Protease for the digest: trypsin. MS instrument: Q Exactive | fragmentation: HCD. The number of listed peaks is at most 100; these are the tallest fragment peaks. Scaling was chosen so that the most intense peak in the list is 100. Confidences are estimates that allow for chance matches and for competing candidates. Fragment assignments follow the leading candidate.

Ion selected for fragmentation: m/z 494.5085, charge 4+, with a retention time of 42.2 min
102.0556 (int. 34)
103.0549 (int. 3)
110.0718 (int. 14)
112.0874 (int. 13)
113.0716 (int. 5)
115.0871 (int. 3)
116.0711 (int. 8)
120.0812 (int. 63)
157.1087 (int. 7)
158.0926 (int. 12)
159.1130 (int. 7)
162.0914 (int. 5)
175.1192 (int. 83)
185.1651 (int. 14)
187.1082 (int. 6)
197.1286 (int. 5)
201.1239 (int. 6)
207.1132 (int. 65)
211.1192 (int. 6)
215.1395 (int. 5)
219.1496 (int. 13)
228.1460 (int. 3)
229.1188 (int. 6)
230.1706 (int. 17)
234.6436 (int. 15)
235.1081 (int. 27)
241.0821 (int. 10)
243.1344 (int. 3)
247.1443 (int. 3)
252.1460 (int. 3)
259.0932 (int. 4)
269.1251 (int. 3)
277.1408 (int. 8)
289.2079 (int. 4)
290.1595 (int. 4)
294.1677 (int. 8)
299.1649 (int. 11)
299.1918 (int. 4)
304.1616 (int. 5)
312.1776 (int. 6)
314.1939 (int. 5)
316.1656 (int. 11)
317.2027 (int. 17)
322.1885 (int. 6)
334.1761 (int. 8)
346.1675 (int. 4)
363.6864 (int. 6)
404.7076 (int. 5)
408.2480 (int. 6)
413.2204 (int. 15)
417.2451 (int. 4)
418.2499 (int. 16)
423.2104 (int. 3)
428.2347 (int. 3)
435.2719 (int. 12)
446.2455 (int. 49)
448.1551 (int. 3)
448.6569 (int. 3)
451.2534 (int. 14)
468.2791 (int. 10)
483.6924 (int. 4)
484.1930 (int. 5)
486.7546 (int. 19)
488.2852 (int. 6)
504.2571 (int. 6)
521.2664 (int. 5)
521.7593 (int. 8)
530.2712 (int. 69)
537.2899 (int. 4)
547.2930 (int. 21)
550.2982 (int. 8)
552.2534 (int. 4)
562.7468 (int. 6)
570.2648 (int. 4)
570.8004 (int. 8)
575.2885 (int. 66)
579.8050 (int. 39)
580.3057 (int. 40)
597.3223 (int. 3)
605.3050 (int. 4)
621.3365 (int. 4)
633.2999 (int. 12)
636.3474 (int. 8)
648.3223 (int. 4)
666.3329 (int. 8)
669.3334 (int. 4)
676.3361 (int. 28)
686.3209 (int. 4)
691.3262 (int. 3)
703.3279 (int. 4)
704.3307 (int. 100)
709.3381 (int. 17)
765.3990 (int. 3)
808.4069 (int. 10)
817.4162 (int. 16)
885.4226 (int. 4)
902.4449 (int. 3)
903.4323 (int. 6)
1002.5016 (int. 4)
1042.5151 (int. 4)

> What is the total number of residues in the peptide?
The peptide has 14 residues.

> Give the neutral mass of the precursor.
Taking the proton mass 1.00728 off the m/z and then multiplying by 4 gives 1974.005 Da.

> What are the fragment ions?
y_1 +R (175.1192); y_3 +HR (468.2791); y_3(2+) (234.6436); y_4 +E (597.3223); y_4(2+) (299.1649); y_5(2+) +E (363.6864); y_6(2+) +V (413.2204); y_7(2+) +F (486.7546); y_8(2+) +S (530.2712); y_9(2+) +V (579.8050); y_10(2+) +I (636.3474); b_1 +(+229.16)-S (317.2027); b_2 +E (446.2455); b_3 +E (575.2885); b_4 +E (704.3307); b_5 +I (817.4162); y_1-H2O (157.1087); y_1-NH3 (158.0926); y_2-NH3 (314.1939); y_3-NH3 (451.2534); y_4-H2O(2+) (290.1595); y_5-NH3 (709.3381); y_6-NH3 (808.4069); y_6-NH3(2+) (404.7076); y_8-NH3 (1042.5151); y_8-H2O(2+) (521.2664); y_8-NH3(2+) (521.7593); y_9-H2O(2+) (570.8004); b_2-H2O (428.2347); b_4-H2O (686.3209); a_1 (289.2079); a_2 (418.2499); a_3 (547.2930); a_4 (676.3361); internal VS-CO (159.1130); internal VS (187.1082); internal VE-CO (201.1239); internal SF-CO (207.1132); internal EI-CO (215.1395); internal FV-CO (219.1496); internal VE (229.1188); internal SF (235.1081); internal EE-H2O (241.0821); internal EI (243.1344); internal FV (247.1443); internal EE (259.0932); internal HR (294.1677); internal VSF-H2O (316.1656); internal VSF (334.1761); internal EHR (423.2104); internal EEHR (552.2534); immonium E (102.0556); immonium H (110.0718); immonium R-NH3 (112.0874); immonium F (120.0812); whole tag (230.1706); y_9(2+) iso1 (580.3057)

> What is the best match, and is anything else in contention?
(+229.16)-SEEEIVSFVEEHRR (0.99)

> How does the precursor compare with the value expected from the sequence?
Compared with the calculated m/z (494.5075), the error amounts to +2.0 ppm.

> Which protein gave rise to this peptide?
Calsequestrin-1 (Casq1, O09165), residues 248 to 261.